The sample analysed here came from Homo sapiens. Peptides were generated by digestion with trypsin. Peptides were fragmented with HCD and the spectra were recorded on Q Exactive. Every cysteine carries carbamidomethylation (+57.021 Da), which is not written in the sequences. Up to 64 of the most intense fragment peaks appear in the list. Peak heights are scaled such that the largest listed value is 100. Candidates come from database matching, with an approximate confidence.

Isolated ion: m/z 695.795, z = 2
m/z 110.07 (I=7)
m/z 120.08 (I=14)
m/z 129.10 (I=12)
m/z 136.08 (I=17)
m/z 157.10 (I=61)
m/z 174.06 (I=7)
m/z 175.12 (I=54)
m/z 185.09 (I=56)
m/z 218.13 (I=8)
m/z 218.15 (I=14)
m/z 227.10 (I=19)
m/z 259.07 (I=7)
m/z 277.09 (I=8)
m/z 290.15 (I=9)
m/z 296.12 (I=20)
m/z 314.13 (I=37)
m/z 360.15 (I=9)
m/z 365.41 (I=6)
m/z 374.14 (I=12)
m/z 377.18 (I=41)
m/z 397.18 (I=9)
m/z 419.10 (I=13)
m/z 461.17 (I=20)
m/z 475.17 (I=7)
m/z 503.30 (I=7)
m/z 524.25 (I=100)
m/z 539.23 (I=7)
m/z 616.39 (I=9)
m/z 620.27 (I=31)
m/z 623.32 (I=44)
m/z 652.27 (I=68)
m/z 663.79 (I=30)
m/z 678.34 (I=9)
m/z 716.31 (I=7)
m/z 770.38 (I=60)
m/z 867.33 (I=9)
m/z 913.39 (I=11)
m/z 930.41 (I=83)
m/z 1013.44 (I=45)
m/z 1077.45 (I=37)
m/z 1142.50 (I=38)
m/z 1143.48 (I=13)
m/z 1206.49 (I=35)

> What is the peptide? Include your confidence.
SPEM[Oxidation]CFVFSDR
Conf.: 99%

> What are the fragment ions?
Imm-F (120.08); a2 (157.10); y1 (175.12); b2 (185.09); int(PE) (227.10); int(EM[Oxidation]-H2O) (259.07); int(EM[Oxidation]) (277.09); y2 (290.15); b3-H2O (296.12); b3 (314.13); y3-NH3 (360.15); int(PEM[Oxidation]) (374.14); y3 (377.18); b4 (461.17); y4 (524.25); y8++ (539.23); y10-CH4SO++ (620.27); y5 (623.32); y10++ (652.27); precursor-CH4SO++ (663.79); y6 (770.38); b7 (867.33); y7-NH3 (913.39); y7 (930.41); y8 (1077.45); y9-CH4SO (1142.50); y9 (1206.49)

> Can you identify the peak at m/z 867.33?
The signal at m/z 867.33 corresponds to b7, namely the first 7 residues (SPEMCFV), charge 1+.

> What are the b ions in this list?
b2, b3, b4 and b7.

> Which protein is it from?
Adenylosuccinate lyase (ADSL, P30566), residues 23 to 33.

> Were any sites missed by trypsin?
None present.